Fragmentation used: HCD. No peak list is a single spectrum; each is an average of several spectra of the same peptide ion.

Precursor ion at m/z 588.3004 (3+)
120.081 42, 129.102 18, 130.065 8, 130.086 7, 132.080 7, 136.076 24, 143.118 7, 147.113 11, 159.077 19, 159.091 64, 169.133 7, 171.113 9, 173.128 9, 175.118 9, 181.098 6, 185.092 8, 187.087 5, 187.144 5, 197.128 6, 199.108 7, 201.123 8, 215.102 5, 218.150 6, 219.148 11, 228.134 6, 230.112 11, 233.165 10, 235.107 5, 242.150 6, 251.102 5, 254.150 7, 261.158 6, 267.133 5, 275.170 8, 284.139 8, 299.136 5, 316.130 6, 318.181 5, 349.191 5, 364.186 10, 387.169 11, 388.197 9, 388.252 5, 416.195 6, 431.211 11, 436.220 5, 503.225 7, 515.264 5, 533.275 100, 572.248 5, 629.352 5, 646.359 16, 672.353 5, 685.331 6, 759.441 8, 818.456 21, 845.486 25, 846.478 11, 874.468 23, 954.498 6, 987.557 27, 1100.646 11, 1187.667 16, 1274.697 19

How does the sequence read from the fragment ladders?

From precursor m/z 588.3004 and charge 3+, the neutral mass comes to 1761.879 Da.

y ladder from the C-terminus, baseline water + proton = 19.018:
y1 147.113: +128.095 = K
y2 218.150: +71.037 = A
y3 349.191: +131.041 = M
y4 436.220: +87.029 = S
y5 533.275: +97.055 = P
y6 646.359: +113.084 = L/I
y7 759.441: +113.082 = L/I
y8 874.468: +115.027 = D
y9 987.557: +113.089 = L/I
y10 1100.646: +113.089 = L/I
y11 1187.667: +87.021 = S
From the final y ion to the full peptide (MH+): 575.22 = unidentified residues

Reading from the N-terminal end, the b series starts at a proton (1.007):
b2 159.077: +158.070 = tentatively A + S, or G + T, order unknown
b3 230.112: +71.035 = A
b4 416.195: +186.083 = W

From b 416.195, y 1187.667 and the neutral mass: 160.03 = tentatively C + G, order unknown

These singly charged ions give only part of the sequence: {158.070}AW{160.03}SLLDLLPSMAK. L = Leu or Ile.

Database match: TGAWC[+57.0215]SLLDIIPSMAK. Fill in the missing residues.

TG weighs 158.069, for the gap of 158.070.
C[+57.0215] weighs 160.031, for the gap of 160.03.
Peptide mass: 1761.879 Da (calculated).

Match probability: 99%
Ion assignments: 147.113 is y1; 218.150 is y2; 349.191 is y3; 436.220 is y4; 533.275 is y5; 646.359 is y6; 759.441 is y7; 874.468 is y8; 987.557 is y9; 1100.646 is y10; 1187.667 is y11; 159.077 is b2; 230.112 is b3; 416.195 is b4; 129.102 is y1-H2O; 130.086 is y1-NH3; 201.123 is y2-NH3; 515.264 is y5-H2O; 388.197 is a4; 185.092 is int. PS; 316.130 is int. PSM; 387.169 is int. PSMA; 159.091 is imm(W)